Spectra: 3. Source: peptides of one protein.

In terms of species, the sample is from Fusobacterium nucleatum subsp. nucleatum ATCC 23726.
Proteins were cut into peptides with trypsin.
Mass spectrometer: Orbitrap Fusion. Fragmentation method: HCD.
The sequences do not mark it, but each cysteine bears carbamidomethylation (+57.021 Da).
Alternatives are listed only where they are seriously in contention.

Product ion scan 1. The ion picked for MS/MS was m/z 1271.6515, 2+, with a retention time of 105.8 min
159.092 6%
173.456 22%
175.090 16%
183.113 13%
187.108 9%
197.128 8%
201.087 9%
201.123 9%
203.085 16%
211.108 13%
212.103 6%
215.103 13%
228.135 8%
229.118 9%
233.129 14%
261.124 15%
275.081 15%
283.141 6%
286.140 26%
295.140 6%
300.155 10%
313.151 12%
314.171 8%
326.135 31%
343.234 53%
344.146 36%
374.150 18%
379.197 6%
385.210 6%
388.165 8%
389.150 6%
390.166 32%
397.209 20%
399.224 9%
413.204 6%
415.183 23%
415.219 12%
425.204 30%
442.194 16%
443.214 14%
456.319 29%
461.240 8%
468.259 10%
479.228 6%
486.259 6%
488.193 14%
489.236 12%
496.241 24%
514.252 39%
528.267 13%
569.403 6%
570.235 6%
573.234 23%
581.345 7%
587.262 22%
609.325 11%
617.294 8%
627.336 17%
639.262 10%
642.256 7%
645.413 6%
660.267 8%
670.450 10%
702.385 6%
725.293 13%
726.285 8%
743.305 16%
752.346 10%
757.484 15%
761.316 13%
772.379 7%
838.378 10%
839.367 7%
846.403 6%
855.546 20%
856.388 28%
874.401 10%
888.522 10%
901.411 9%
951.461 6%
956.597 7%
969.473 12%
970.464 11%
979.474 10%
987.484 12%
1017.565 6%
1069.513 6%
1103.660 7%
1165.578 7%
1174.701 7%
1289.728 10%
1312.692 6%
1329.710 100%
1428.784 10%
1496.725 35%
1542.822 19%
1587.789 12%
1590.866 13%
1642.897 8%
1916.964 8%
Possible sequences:
1. EVDVAINCVNVPNTEMSTILPVK	99%
Peaks accounted for: 201.123 a2, 211.108 b2-18, 229.118 b2, 286.140 internal DVA, 295.140 internal PNT-18, 313.151 internal PNT, 314.171 internal VDV, 326.135 b3-18, 343.234 y3, 344.146 b3, 374.150 internal NCV, 385.210 internal VDVA, 388.165 internal INC, 399.224 internal DVAI, 415.219 a4, 425.204 b4-18, 442.194 internal PNTE, 443.214 b4, 456.319 y4, 486.259 a5, 488.193 internal NCVN, 496.241 b5-18, 514.252 b5, 569.403 y5, 573.234 internal PNTEM, 609.325 b6-18, 627.336 b6, 660.267 internal PNTEMS, 670.450 y6, 757.484 y7, 888.522 y8, 901.411 b8, 1017.565 y9, 1312.692 y12-17, 1329.710 y12, 1428.784 y13, 1542.822 y14

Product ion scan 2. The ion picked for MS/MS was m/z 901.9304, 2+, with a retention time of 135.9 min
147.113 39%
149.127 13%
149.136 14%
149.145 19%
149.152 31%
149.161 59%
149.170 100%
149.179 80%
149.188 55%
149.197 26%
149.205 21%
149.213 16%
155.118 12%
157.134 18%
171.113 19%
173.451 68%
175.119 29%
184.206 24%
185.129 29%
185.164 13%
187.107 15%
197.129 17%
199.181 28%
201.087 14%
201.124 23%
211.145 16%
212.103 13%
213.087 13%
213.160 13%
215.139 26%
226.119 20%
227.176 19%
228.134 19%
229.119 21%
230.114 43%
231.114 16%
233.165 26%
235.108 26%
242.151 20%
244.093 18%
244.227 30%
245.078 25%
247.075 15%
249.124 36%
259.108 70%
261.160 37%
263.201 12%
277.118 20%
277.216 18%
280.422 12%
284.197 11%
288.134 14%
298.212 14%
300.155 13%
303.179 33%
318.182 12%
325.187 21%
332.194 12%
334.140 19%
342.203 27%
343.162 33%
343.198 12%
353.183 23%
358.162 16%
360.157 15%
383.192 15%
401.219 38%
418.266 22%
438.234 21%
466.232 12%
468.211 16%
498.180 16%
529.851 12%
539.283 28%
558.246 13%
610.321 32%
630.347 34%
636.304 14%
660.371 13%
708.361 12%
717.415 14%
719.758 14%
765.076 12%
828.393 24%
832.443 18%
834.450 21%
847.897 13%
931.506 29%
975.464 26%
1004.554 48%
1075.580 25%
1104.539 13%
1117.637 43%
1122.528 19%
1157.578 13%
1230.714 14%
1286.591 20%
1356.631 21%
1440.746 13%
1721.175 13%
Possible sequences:
1. EFGIAYFFSMATGFSK	99%
Peaks accounted for: 147.113 y1, 249.124 a2, 259.108 b2-18, 277.118 b2, 334.140 b3, 438.234 y4, 539.283 y5, 610.321 y6, 828.393 b7, 975.464 b8, 1122.528 y10, 1356.631 y12

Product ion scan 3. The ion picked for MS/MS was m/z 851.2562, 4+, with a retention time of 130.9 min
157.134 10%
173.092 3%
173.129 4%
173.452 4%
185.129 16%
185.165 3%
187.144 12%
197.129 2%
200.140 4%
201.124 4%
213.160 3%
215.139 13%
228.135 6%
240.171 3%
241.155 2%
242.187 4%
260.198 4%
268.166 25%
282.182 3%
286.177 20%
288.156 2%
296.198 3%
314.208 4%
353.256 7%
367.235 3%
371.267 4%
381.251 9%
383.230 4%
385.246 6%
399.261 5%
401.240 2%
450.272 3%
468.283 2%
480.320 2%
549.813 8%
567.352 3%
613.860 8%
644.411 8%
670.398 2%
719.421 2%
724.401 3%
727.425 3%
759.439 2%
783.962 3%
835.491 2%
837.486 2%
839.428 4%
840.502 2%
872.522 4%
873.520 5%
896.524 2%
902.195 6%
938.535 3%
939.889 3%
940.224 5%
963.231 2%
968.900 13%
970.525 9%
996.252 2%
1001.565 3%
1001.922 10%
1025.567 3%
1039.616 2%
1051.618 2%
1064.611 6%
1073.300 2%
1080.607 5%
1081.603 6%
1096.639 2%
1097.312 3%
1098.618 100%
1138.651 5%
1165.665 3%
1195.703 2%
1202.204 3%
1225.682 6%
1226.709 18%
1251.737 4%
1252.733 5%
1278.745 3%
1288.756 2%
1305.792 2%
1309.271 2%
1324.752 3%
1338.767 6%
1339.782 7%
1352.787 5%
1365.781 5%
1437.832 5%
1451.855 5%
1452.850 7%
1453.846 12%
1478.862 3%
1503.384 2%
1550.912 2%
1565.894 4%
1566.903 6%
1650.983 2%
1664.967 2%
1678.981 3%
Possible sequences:
1. IATLVSLSLTPLRIDEIINIKPEIDRVEIK	99%
Peaks accounted for: 157.134 a2, 173.092 internal AT, 173.129 internal SL-28, 185.129 b2, 185.165 internal LV-28, 187.144 internal TL-28, 197.129 internal TL-18, 200.140 internal IN-28, 201.124 internal SL, 213.160 internal LV, 215.139 internal TL, 228.135 internal IN, 242.187 y2-18, 260.198 y2, 268.166 b3-18, 286.177 b3, 288.156 internal SLS, 296.198 internal TLV-18, 314.208 internal TLV, 371.267 a4, 381.251 b4-18, 385.246 internal ATLV, 399.261 b4, 401.240 internal TLVS, 468.283 internal IKPE, 480.320 b5-18, 549.813 y9^2, 567.352 b6-18, 613.860 y10^2, 644.411 y5, 670.398 y11^2, 724.401 internal PLRIDE, 727.425 y12^2, 759.439 y6, 783.962 y13^2, 835.491 y21^3, 840.502 y14^2, 872.522 y7, 896.524 y15-17^2, 902.195 y23^3, 939.889 y24^3, 940.224 y24^3 M+1, 968.900 y25^3, 1001.565 y8, 1001.922 y26^3, 1039.616 y27^3, 1073.300 y28^3, 1080.607 y9-18, 1081.603 y9-18 M+1, 1098.618 y9, 1202.204 y20^2, 1226.709 y10, 1252.733 y21^2, 1309.271 y22^2, 1352.787 y23^2, 1452.850 y25^2, 1453.846 y12

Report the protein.
L-erythro-3,5-diaminohexanoate dehydrogenase (kdd, Q8RHX3).

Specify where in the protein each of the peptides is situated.
IATLVSLSLTPLRIDEIINIKPEIDRVEIK (113-142), EVDVAINCVNVPNTEMSTILPVK (260-282), EFGIAYFFSMATGFSK (283-298).

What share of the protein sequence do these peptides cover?
69 of 345 residues covered (20%).